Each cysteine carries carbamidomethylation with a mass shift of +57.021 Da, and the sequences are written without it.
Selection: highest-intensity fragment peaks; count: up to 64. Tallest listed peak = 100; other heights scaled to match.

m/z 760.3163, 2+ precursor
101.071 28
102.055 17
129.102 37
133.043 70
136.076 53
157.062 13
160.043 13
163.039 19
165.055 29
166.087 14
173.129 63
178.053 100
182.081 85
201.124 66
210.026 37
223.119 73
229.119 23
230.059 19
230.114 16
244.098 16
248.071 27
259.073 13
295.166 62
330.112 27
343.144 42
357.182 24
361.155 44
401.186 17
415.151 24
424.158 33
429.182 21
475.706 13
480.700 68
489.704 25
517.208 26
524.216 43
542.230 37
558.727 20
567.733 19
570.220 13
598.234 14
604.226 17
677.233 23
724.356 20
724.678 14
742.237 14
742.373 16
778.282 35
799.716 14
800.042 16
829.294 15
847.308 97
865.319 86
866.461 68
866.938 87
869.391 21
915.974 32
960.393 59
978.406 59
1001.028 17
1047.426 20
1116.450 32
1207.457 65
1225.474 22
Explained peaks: 182.081 -> y1, 295.166 -> y2, 542.230 -> y4, 229.119 -> b2, 357.182 -> b3, 517.208 -> b4, 677.233 -> b5, 778.282 -> b6, 865.319 -> b7, 978.406 -> b8, 1225.474 -> b10, 524.216 -> y4-H2O, 847.308 -> b7-H2O, 960.393 -> b8-H2O, 1207.457 -> b10-H2O, 201.124 -> a2, 343.144 -> internal-SIC-H2O, 361.155 -> internal-SIC, 101.071 -> imm. Q, 102.055 -> imm. E, 133.043 -> imm. C(cam), 136.076 -> imm. Y
Peptide: VEQCCTSICSLY
Confidence: 99%
Other candidates: none
PTMs: only the fixed ones
Theoretical neutral mass: 1518.6153 Da
Mass error: +1.8 ppm
Intensity explained: 47%
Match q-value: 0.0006
Organism: Homo sapiens

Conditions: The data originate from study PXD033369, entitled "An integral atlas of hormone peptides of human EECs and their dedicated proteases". The sample derives from Homo sapiens. Prep note: protease digestion skipped. Instrument: Orbitrap Exploris 480.